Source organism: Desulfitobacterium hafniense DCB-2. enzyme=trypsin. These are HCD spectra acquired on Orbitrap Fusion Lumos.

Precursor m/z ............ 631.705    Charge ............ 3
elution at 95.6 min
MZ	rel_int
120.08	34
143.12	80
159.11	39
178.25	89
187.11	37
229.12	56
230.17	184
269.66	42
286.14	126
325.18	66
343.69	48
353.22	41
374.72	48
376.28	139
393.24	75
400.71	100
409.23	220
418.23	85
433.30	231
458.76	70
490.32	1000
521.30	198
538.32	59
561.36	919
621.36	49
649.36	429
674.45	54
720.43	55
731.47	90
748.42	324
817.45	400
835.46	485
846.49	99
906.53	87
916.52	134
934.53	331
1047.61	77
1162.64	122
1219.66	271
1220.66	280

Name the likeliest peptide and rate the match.
1. [TMT6plex]-YQQVSVLDGIAGGK[TMT6plex], 0.99

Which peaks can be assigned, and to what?
y1 +K[TMT6plex] = 376.28, y2 +G = 433.30, y3 +G = 490.32, y4 +A = 561.36, y5 +I = 674.45, y6 +G = 731.47, y7 +D = 846.49, b1 +[TMT6plex]-Y = 393.24, b2 +Q = 521.30, b3 +Q = 649.36, b4 +V = 748.42, b5 +S = 835.46, b6 +V = 934.53, b7 +L = 1047.61, b8 +D = 1162.64, b9 +G = 1219.66, b5-H2O = 817.45, b6-H2O = 916.52, a3 = 621.36, a4 = 720.43, a6 = 906.53, VS-CO internal = 159.11, VS internal = 187.11, LD internal = 229.12, LDG internal = 286.14, intact tag = 230.17, b9 M+1 = 1220.66